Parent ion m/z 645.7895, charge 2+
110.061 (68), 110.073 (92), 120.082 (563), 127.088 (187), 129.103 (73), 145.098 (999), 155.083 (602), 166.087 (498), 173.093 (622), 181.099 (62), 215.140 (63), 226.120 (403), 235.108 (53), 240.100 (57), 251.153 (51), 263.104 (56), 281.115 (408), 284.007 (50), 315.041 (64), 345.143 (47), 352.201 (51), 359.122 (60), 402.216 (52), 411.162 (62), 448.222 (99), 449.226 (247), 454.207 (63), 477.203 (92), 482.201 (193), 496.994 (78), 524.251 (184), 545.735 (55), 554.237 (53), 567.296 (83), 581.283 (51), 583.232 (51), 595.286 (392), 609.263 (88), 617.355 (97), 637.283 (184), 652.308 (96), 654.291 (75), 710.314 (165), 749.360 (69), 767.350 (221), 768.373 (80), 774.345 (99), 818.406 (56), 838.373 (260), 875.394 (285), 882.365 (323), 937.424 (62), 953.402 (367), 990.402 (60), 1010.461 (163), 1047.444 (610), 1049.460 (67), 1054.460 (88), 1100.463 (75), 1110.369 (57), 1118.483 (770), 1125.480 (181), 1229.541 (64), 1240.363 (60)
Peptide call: ATAGDTHLGGEDF (confidence 0.99)
Precursor mass error: +9.3 ppm; Intensity explained: 61%; Cleavages seen: 7 of 12
Peak assignments: 166.087 = y1; 281.115 = y2; 637.283 = y6; 774.345 = y7; 875.394 = y8; 1047.444 = y10; 1118.483 = y11; 173.093 = b2; 654.291 = b7; 1010.461 = b11; 1125.480 = b12; 263.104 = y2-H2O; 1100.463 = y11-H2O; 155.083 = b2-H2O; 226.120 = b3-H2O; 749.360 = b8-H2O; 554.237 = b12-H2O²⁺; 145.098 = a2; 251.153 = internal-HL; 345.143 = internal-TAGD; 352.201 = internal-THL; 359.122 = internal-GGED; 411.162 = internal-GDTH; 110.073 = imm(H); 120.082 = imm(F)

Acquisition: The sample originates from Homo sapiens. Which fragmentation method? HCD.